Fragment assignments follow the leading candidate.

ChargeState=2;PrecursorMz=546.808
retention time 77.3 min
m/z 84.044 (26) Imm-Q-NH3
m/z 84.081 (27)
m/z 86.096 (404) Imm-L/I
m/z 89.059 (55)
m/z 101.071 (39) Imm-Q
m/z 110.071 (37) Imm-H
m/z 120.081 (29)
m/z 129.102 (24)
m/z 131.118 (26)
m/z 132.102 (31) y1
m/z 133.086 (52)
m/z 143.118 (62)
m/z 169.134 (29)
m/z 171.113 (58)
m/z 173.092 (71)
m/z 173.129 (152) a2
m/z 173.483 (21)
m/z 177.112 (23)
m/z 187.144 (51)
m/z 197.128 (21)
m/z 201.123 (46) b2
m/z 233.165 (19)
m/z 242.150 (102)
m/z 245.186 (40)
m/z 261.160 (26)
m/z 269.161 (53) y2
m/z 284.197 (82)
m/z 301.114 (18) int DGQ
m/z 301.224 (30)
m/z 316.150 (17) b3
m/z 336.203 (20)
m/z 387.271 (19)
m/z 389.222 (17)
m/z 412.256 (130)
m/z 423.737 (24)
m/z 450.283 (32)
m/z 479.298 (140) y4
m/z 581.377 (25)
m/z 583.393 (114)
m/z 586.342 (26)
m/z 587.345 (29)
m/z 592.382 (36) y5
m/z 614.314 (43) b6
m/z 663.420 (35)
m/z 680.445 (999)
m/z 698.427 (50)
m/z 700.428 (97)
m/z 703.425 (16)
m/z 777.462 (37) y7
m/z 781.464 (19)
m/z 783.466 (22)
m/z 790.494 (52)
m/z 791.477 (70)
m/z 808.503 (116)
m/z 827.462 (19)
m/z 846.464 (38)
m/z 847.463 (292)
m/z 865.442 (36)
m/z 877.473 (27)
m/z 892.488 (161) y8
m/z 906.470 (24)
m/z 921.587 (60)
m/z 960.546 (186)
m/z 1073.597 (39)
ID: SLDGQIPLHL 0.99
Formula: C49H81N13O15
Backbone bonds with an ion: 6 of 9
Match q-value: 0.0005
Source protein: Caskin-2 (CASKIN2, Q8WXE0)
Precursor neutral mass: 1091.601 Da
Order taken from the database: S1-L2, G4-Q5, P7-L8
Likely co-fragmented peptide: GLLQPPVRIV (2+, m/z 546.35): 171.113 (b2) | 284.197 (b3) | 387.271 (y3) | 412.256 (b4) | 583.393 (y5) | 680.445 (y6) | 808.503 (y7) | 921.587 (y8)

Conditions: The sample material stems from Homo sapiens. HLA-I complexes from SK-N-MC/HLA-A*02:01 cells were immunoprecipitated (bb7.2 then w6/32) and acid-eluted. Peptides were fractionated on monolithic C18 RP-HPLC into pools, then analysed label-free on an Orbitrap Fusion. Peptides analyzed as is, no protease digest. Instrument | Orbitrap Fusion.